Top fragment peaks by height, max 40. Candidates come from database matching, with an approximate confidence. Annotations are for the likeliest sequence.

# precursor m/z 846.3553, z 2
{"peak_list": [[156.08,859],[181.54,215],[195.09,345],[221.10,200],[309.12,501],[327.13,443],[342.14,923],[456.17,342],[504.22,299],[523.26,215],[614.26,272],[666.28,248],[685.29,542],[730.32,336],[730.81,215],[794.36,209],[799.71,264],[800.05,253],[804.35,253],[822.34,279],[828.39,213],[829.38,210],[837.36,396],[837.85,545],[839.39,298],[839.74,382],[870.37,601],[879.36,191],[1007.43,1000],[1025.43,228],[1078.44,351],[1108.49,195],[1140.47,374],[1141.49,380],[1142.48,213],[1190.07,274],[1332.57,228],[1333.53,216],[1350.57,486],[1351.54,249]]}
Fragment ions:
- 342.14: y3+
- 614.26: y6+
- 870.37: y9+
- 504.22: y10++
- 1108.49: y11+
- 327.13: b3+
- 456.17: b4+
- 685.29: b6+
- 822.34: b7+
- 879.36: b8+
- 1007.43: b9+
- 1078.44: b10+
- 1350.57: b13+
- 309.12: b3-H2O+
- 1332.57: b13-H2O+
- 1333.53: b13-NH3+
- 837.36: p-H2O++
- 837.85: p-NH3++
- 195.09: internal-HG
Peptide matches:
#1 (pyro)-QSQEQTHGQAGSQHGE - 0.99
Precursor error: +1.7 ppm | From protein: Filaggrin-2 (FLG2, Q5D862) | Position in protein: 1441-1456 | Protein's organism: Homo sapiens | Order taken from the database: Q1-Q3, G11-Q13, H14-E16

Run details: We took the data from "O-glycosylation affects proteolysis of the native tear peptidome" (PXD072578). The specimen is from Homo sapiens. The sample: material: tear fluid; extract: endogenous peptides (10 kDa filtrate). The workflow contained no protease digestion step. Setup: Orbitrap Eclipse, HCD.